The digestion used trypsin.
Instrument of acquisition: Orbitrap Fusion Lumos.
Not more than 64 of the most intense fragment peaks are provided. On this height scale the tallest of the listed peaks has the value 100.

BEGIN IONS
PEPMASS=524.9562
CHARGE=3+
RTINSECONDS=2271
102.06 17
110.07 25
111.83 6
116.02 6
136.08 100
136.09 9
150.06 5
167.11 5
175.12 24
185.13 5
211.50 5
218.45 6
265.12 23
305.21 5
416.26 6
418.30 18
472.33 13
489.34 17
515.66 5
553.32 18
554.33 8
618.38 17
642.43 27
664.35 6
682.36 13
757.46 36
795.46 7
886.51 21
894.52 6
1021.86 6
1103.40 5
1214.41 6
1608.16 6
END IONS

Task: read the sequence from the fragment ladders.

Taking the precursor at m/z 524.9562 with its charge of 3+, we get a neutral mass of 1571.847 Da.

Take water plus a proton (19.018) as the start and read the y series from the C-terminus:
y1 175.12: +156.10 = R
y3 416.26: +241.14 = a mass that would fit L/I + Q
y4 553.32: +137.06 = H
y5 682.36: +129.04 = E
y6 795.46: +113.10 = L/I
End of the y ladder to MH+: 777.39 = a gap, left open

b series, N-terminal residue first, counted from a proton (1.007):
b1 418.30: +417.29 = L/I with the terminal +304.21
b2 489.34: +71.04 = A
b3 618.38: +129.04 = E

From b 618.38, y 795.46 and the neutral mass: 160.02 = C(+57.02)

Putting the steps together: [TMTpro]-LAEC[Carbamidomethyl]LEH<gap 241.14>R. This is not a full sequence. Mass does not tell L from I, so L stands for either.

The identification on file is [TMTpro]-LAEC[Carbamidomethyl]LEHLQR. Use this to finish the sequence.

Gap 241.14 -> LQ (241.143)
Its calculated mass is 1571.841 Da, and the precursor gives 1571.847.

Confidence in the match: 99%
Peak labels:
175.12	y1
416.26	y3
553.32	y4
682.36	y5
795.46	y6
418.30	b1
489.34	b2
618.38	b3
664.35	y5-H2O
102.06	imm E
110.07	imm H
305.21	tag ion